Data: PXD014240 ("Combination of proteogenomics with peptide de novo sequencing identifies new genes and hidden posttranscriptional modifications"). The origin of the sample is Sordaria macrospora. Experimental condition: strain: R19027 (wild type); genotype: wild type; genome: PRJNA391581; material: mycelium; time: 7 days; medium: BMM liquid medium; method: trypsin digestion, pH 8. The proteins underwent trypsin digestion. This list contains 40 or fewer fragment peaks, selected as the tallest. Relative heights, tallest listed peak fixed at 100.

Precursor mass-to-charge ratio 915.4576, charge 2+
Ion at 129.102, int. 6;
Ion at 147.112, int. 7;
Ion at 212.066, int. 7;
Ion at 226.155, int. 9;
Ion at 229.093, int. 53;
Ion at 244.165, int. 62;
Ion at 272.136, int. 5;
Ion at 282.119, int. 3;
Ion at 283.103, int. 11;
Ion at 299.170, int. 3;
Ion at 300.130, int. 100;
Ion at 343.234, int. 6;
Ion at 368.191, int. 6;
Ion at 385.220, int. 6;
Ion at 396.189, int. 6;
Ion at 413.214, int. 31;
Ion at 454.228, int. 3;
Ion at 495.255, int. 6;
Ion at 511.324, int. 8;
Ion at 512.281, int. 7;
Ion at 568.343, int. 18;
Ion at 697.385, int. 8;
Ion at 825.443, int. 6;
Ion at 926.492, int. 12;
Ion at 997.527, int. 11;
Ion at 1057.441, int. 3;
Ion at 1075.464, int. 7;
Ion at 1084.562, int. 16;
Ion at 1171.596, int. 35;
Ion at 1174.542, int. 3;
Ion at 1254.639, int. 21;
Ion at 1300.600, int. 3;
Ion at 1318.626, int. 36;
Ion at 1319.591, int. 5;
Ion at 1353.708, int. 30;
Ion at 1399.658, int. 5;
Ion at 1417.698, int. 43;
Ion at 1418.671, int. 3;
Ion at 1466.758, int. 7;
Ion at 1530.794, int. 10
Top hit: NNAIVM(ox)SSATQEGPAVPK (confidence 99%)
Molecular formula: C76H128N22O28S; Monoisotopic mass: 1828.8989 Da; Intensity explained: 90%; Bond coverage: 15 of 17; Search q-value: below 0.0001; Protein's organism: Sordaria macrospora; Precursor neutral mass: 1828.901 Da; Order taken from the database: P14-A15
Labelled peaks: b3 (300.130), y2 (244.165), b2 (229.093), y14 (1417.698), y13 (1318.626), y12 (1171.596), b4 (413.214), y14-CH4SO (1353.708), y6 (568.343), y11 (1084.562), y9 (926.492), y10 (997.527), b3-NH3 (283.103), y15 (1530.794), y2-H2O (226.155), y7 (697.385), y5 (511.324), b2-NH3 (212.066), b5 (512.281), y1 (147.112), y1-H2O (129.102), y3 (343.234), y8 (825.443), a4 (385.220), b4-NH3 (396.189), b5-NH3 (495.255), b13 (1319.591), a3 (272.136), b3-H2O (282.119), int(NAI) (299.170)